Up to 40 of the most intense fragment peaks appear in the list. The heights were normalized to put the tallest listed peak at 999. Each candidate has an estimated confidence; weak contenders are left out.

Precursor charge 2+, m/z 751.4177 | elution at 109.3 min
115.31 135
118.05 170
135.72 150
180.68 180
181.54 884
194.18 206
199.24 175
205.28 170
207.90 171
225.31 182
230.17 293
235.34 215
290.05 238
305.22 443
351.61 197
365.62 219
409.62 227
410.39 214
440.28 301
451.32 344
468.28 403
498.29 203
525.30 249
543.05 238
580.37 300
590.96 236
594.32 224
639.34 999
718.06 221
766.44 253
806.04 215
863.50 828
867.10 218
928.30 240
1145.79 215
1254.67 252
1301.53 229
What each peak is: y1 = 451.32, y2 = 580.37, y3 = 766.44, y4 = 863.50, b1 = 468.28, b2 = 525.30, b3 = 639.34, a1 = 440.28, whole tag = 305.22
Suggested sequence: [+304.2071]-YGNPWEK[+304.2071]
Confidence in the match: 0.99
Modifications: a TMTpro tag on the N-terminus and a TMTpro tag on K7
Elemental formula: C58[13C]14H106N12[15N]4O18
Calculated monoisotopic mass: 1500.8222 Da
Precursor error: -0.9 ppm
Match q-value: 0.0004
Observed mass: 1500.821 Da
Order not fixed by the main ion series: none

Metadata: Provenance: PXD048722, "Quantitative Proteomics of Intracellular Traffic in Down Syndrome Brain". The material is from Mus musculus. Recorded for this sample: strain: Ts65Dn x B6C3F1 offspring; material: cerebral cortex synaptic fraction; extract: Triton-insoluble synaptic fraction. The proteins had been digested by trypsin. Tandem mass spectra were obtained on Orbitrap Fusion.